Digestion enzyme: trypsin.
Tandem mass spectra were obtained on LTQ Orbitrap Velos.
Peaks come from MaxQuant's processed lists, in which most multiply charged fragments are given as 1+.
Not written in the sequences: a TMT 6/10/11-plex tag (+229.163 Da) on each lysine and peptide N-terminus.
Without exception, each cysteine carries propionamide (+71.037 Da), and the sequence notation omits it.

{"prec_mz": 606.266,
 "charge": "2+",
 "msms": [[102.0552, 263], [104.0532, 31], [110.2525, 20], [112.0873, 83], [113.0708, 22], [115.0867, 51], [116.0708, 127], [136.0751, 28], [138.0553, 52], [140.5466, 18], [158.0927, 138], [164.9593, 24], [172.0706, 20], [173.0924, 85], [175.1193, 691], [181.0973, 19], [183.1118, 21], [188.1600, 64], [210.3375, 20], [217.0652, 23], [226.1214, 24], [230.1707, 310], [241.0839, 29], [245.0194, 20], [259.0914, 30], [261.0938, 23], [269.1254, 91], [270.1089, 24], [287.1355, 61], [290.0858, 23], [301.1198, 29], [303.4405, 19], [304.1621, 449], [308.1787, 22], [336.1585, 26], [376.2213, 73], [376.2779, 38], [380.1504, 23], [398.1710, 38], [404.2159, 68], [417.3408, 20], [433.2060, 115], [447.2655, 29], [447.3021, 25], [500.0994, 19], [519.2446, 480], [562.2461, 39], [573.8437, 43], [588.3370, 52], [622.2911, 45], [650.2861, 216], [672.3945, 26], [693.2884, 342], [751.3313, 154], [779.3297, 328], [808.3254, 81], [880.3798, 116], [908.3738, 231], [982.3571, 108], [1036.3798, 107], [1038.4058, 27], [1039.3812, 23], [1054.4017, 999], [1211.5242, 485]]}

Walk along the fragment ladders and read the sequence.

Since the precursor at m/z 606.266 has charge 2+, its neutral mass is 1210.517 Da.

From a start of water plus a proton (19.018), the y ions read from the C-terminal end:
y1 175.1193: +156.1015 = R
y2 304.1621: +129.0428 = E
y3 433.2060: +129.0439 = E
y4 562.2461: +129.0401 = E
y5 693.2884: +131.0423 = M
y6 808.3254: +115.0370 = D
Between the last y ion and the whole peptide (MH+): 403.20 = C(+71.04) with the terminal +229.16

Here is the b series, read from the N-terminus and starting from a proton (1.007):
b1 404.2159: +403.2086 = C(+71.04) with the terminal +229.16
b2 519.2446: +115.0287 = D
b3 650.2861: +131.0415 = M
b4 779.3297: +129.0436 = E
b5 908.3738: +129.0441 = E
The last b ion falls 285.14 short of MH+ minus water, which corresponds to a gap consistent with E + R, or V + W

The match is CDMEEER (calculated mass 1210.516 Da).

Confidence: 0.99
Fragment assignments: 175.1193 -> y1, 1211.5242 -> precursor, 519.2446 -> b2, 304.1621 -> y2, 693.2884 -> y5, 779.3297 -> b4, 230.1707 -> intact tag, 102.0552 -> Imm-E, 908.3738 -> b5, 650.2861 -> b3, 751.3313 -> a4, 158.0927 -> y1-17, 880.3798 -> a5, 433.2060 -> y3, 112.0873 -> Imm-R-17, 808.3254 -> y6, 376.2213 -> a1, 404.2159 -> b1, 287.1355 -> y2-17, 622.2911 -> a3, 562.2461 -> y4, 104.0532 -> Imm-M, 259.0914 -> int(EE), 241.0839 -> int(EE-18)